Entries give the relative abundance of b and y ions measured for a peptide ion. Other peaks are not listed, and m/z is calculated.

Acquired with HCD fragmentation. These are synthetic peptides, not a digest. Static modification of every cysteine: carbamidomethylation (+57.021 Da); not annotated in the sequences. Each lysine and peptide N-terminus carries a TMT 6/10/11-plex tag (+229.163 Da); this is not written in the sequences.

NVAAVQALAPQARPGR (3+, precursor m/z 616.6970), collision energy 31
175.119 : 33% "y1";
329.193 : 33% "y3";
344.213 : 17% "b1";
391.225 : 50% "y7(2+)";
426.744 : 17% "y8(2+)";
443.282 : 17% "b2";
514.319 : 17% "b3";
585.356 : 83% "b4";
684.424 : 50% "b5";
703.405 : 33% "y14(2+)";
752.939 : 17% "y15(2+)";
760.449 : 50% "b13(2+)";
781.443 : 100% "y7";
812.483 : 33% "b6";
837.486 : 33% "b15(2+)";
852.480 : 33% "y8";
883.520 : 67% "b7";
996.604 : 17% "b8";
1067.641 : 17% "b9"

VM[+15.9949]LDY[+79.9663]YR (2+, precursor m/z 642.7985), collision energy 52
175.119 : 100% "y1";
329.239 : 54% "b1";
338.182 : 19% "y2";
476.274 : 6% "b2";
581.212 : 44% "y3";
696.239 : 7% "y4";
809.323 : 6% "y5"

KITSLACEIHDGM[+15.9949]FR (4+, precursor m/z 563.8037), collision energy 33
175.119 : 12% "y1";
294.218 : 6% "b1(2+)";
350.760 : 3% "b2(2+)";
389.669 : 39% "y6(2+)";
401.284 : 6% "b3(2+)";
444.800 : 12% "b4(2+)";
446.211 : 12% "y7(2+)";
501.342 : 27% "b5(2+)";
526.244 : 12% "y4";
536.860 : 48% "b6(2+)";
537.981 : 12% "b10(3+)";
576.324 : 15% "b11(3+)";
616.875 : 39% "b7(2+)";
641.271 : 30% "y5";
644.343 : 3% "b13(3+)";
681.397 : 100% "b8(2+)";
737.939 : 21% "b9(2+)";
778.330 : 21% "y6"

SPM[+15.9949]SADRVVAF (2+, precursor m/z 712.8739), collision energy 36
166.086 : 16% "y1";
237.123 : 14% "y2";
317.202 : 100% "b1";
495.747 : 11% "b7(2+)";
561.290 : 7% "b3";
591.361 : 77% "y5";
594.816 : 7% "b9(2+)";
630.334 : 9% "b10(2+)";
648.322 : 5% "b4";
706.388 : 7% "y6";
719.360 : 5% "b5";
777.425 : 39% "y7";
834.386 : 11% "b6";
864.457 : 37% "y8";
1108.546 : 14% "y10";
1188.624 : 7% "b9"

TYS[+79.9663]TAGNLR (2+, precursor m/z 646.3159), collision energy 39
175.119 : 100% "y1";
288.203 : 14% "y2";
331.218 : 32% "b1";
402.246 : 4% "y3";
459.267 : 5% "y4";
494.281 : 16% "b2";
530.305 : 13% "y5";
631.352 : 18% "y6"

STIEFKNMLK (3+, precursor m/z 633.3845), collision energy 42
317.202 : 37% "b1";
376.276 : 100% "y1";
418.250 : 49% "b2";
489.360 : 46% "y2";
531.334 : 30% "b3";
546.354 : 11% "y5(2+)";
582.855 : 17% "b6(2+)";
619.888 : 25% "y6(2+)";
620.400 : 38% "y3";
639.877 : 37% "b7(2+)";
660.377 : 56% "b4";
684.410 : 13% "y7(2+)";
705.397 : 21% "b8(2+)";
734.443 : 37% "y4";
740.952 : 9% "y8(2+)";
761.939 : 12% "b9(2+)";
791.476 : 8% "y9(2+)";
807.445 : 20% "b5";
1091.701 : 4% "y5"

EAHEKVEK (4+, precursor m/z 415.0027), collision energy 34
284.158 : 68% "b3(2+)";
348.679 : 31% "b4(2+)";
351.875 : 42% "b5(3+)";
359.213 : 41% "b1";
376.276 : 48% "y1";
384.897 : 5% "b6(3+)";
409.920 : 9% "y6(3+)";
427.912 : 5% "b7(3+)";
430.250 : 100% "b2";
433.599 : 2% "y7(3+)";
481.326 : 66% "y4(2+)";
505.318 : 59% "y2";
527.308 : 14% "b5(2+)";
545.847 : 70% "y5(2+)";
567.309 : 31% "b3";
576.843 : 3% "b6(2+)";
604.387 : 33% "y3";
614.377 : 5% "y6(2+)";
641.364 : 2% "b7(2+)";
649.895 : 3% "y7(2+)";
696.351 : 4% "b4"

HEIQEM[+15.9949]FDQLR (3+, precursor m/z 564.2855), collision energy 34
175.119 : 16% "y1";
184.118 : 4% "b1(2+)";
248.639 : 23% "b2(2+)";
288.203 : 8% "y2";
305.182 : 16% "b3(2+)";
339.682 : 2% "y5(2+)";
367.229 : 40% "b1";
369.211 : 42% "b4(2+)";
413.200 : 3% "y6(2+)";
416.262 : 36% "y3";
433.732 : 32% "b5(2+)";
496.272 : 100% "b2";
507.250 : 8% "b6(2+)";
531.289 : 40% "y4";
609.356 : 66% "b3";
638.297 : 1% "b8(2+)";
678.357 : 52% "y5";
737.414 : 16% "b4";
825.392 : 13% "y6";
866.457 : 8% "b5";
954.435 : 15% "y7";
1013.492 : 1% "b6";
1082.494 : 3% "y8"

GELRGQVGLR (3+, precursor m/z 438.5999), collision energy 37
175.119 : 91% "y1";
288.203 : 8% "y2";
343.213 : 7% "b4(2+)";
345.224 : 52% "y3";
371.724 : 19% "b5(2+)";
416.234 : 7% "b2";
435.753 : 100% "b6(2+)";
444.293 : 54% "y4";
449.783 : 54% "y8(2+)";
485.288 : 17% "b7(2+)";
513.798 : 71% "b8(2+)";
514.304 : 28% "y9(2+)";
529.318 : 6% "b3";
570.340 : 9% "b9(2+)";
572.352 : 24% "y5";
629.373 : 59% "y6";
685.419 : 4% "b4";
742.441 : 38% "b5";
870.500 : 33% "b6";
1026.589 : 12% "b8";
1027.601 : 6% "y9"

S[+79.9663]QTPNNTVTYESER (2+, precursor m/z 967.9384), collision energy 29
175.119 : 38% "y1";
304.162 : 6% "y2";
391.194 : 37% "y3";
397.169 : 41% "b1";
520.236 : 16% "y4";
525.227 : 4% "b2";
626.275 : 17% "b3";
655.305 : 4% "y11(2+)";
683.299 : 12% "y5";
784.347 : 32% "y6";
837.371 : 5% "b5";
883.416 : 15% "y7";
951.413 : 9% "b6";
984.463 : 13% "y8";
1098.506 : 8% "y9";
1151.530 : 7% "b8";
1309.602 : 100% "y11";
1410.650 : 23% "y12";
1538.708 : 25% "y13";
1544.683 : 4% "b11";
1760.758 : 4% "b13"